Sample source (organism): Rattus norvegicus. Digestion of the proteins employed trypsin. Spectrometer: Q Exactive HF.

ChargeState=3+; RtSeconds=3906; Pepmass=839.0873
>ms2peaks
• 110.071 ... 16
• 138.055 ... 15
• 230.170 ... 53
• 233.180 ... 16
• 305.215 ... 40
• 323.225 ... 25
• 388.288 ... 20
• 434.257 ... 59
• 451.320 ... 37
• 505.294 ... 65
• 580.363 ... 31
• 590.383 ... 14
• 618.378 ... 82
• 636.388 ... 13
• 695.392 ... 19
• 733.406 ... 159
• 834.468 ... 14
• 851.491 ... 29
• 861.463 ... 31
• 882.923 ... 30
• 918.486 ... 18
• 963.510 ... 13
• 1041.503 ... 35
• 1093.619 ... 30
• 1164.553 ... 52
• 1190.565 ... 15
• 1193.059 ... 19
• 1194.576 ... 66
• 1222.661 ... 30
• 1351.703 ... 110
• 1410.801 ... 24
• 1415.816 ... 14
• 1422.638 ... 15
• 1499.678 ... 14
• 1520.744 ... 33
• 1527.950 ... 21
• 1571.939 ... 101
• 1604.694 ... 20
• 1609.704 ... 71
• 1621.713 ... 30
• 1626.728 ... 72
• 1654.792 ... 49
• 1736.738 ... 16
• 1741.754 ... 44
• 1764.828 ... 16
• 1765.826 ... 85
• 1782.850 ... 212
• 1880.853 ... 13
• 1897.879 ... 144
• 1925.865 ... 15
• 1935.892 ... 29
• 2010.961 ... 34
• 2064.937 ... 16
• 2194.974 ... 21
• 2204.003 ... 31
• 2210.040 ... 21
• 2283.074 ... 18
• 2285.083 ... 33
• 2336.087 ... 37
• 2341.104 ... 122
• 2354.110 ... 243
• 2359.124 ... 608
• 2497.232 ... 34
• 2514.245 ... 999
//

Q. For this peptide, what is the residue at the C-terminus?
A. K, that is, lysine.

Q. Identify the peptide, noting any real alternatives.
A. (+304.21)-EAIN(+0.98)QGMDEELERDEK(+304.21) (confidence 0.99)

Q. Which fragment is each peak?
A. [(451.320, "y1"), (580.363, "y2"), (695.392, "y3"), (851.491, "y4"), (1093.619, "y6"), (1222.661, "y7"), (1351.703, "y8"), (1654.792, "y11"), (1782.850, "y12"), (1897.879, "y13"), (2010.961, "y14"), (1041.503, "y15^2"), (434.257, "b1"), (505.294, "b2"), (618.378, "b3"), (733.406, "b4"), (861.463, "b5"), (918.486, "b6"), (1164.553, "b8"), (1422.638, "b10"), (1935.892, "b14"), (2064.937, "b15"), (834.468, "y4-NH3"), (963.510, "y5-NH3"), (1764.828, "y12-H2O"), (1765.826, "y12-NH3"), (882.923, "y12-H2O^2"), (1880.853, "y13-NH3"), (590.383, "a3"), (305.215, "cleaved tag")]

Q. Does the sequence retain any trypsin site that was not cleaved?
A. Missed after R13; count 1.

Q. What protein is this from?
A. Pyruvate dehydrogenase E1 component subunit beta, mitochondrial (Pdhb, P49432), residues 37 to 52.